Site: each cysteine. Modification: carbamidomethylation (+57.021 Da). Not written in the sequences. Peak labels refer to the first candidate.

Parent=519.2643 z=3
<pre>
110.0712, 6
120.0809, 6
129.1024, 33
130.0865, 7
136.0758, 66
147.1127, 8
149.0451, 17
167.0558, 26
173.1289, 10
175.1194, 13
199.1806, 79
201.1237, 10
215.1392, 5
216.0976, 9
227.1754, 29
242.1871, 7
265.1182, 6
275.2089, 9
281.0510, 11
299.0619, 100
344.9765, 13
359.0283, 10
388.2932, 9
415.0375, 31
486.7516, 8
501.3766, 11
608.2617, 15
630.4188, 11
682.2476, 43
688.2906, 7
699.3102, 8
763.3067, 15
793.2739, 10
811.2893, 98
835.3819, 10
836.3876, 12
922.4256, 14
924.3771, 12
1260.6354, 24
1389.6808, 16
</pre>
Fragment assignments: 147.1127: y1; 275.2089: y2; 388.2932: y3; 501.3766: y4; 630.4188: y5; 763.3067: b7; 129.1024: y1-H2O; 130.0865: y1-NH3; 699.3102: b7-CH4SO; 136.0758: imm. Y
Top candidate: SM(ox)REEGGYEIIKK
Reliability: 99%
Molecular formula: C66H110N18O23S
Calculated mass: 1554.7712 Da
Mass error: -0.1 ppm
Bond coverage: 6 of 12
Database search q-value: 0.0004

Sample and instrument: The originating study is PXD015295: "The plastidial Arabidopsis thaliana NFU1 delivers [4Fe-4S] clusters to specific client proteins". Sampled organism(s): Arabidopsis thaliana. Experimental condition: material: seedlings; time: 14 days; extract: anti-GFP co-immunoprecipitate. Enzymatic digestion was performed using trypsin. Source instrument: Q Exactive. These are deconvoluted peaks, so an ion of higher charge, the precursor included, can appear at its 1+ m/z.